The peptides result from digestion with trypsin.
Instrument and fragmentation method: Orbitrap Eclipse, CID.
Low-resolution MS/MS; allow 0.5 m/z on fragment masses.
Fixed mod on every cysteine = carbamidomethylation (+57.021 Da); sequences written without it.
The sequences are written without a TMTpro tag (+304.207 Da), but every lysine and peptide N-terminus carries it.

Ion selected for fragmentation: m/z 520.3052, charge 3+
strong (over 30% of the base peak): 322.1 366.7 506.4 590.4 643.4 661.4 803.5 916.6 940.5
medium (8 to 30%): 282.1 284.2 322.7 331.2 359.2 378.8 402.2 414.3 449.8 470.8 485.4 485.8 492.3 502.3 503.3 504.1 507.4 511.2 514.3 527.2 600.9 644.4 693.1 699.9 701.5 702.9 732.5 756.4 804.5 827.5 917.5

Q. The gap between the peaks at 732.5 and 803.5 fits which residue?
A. The residue mass of alanine (A) is 71.0, which matches the gap of 71.0.

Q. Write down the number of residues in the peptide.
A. The peptide is 12 residues long.

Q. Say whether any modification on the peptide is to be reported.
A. No, there is none to report.

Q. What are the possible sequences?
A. VGEAAALHFLAR - 99%

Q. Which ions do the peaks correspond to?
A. 322.1 -> y5²⁺, 359.2 -> y3, 378.8 -> y6²⁺, 402.2 -> b6²⁺, 414.3 -> y7²⁺, 449.8 -> y8²⁺ or b7-H2O²⁺, 485.4 -> y9²⁺, 506.4 -> y4, 507.4 -> y4 M+1, 527.2 -> b8²⁺, 590.4 -> b3, 600.9 -> b9²⁺, 643.4 -> y5, 644.4 -> y5 M+1, 661.4 -> b4, 693.1 -> b11²⁺, 732.5 -> b5, 756.4 -> y6, 803.5 -> b6, 804.5 -> b6 M+1, 827.5 -> y7, 916.6 -> b7, 917.5 -> b7 M+1

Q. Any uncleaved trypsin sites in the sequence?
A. Zero.

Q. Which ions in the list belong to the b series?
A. b3, b4, b5, b6, b7, b8, b9 and b11.

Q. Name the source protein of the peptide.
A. Putative LacI-family transcriptional regulator (KY5_7473, A0A291QLA2), residues 178 to 189.